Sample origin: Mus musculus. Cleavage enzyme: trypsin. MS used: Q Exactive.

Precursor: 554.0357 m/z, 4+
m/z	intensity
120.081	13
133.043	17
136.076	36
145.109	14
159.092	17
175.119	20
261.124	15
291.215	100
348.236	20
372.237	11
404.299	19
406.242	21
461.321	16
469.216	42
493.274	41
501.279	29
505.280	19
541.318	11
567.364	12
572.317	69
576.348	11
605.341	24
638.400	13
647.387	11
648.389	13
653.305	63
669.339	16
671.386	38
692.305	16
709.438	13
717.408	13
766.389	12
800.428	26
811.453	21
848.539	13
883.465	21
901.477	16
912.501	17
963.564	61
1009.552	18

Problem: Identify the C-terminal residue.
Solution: K = lysine.

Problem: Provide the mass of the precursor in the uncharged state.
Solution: With 1.00728 as the proton mass, (m/z − 1.00728) × 4 = 2212.114 Da.

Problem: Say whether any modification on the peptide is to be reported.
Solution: Modified: yes (an iTRAQ 4-plex tag on the N-terminus, carbamidomethylation on C15 and an iTRAQ 4-plex tag on K18).

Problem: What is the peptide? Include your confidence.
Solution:
* (+144.10)-NLEAVETLGSTSTIC(+57.02)SDK(+144.10) - almost certain

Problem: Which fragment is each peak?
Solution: {"291.215": "y_1+", "572.317": "b_4+", "653.305": "y_4+", "493.274": "y_3+", "671.386": "b_5+", "501.279": "b_3+", "800.428": "b_6+", "406.242": "y_2+", "883.465": "b_7-H2O+", "133.043": "C(cam) immonium", "901.477": "b_7+", "145.109": "whole tag", "766.389": "y_5+", "372.237": "b_2+"}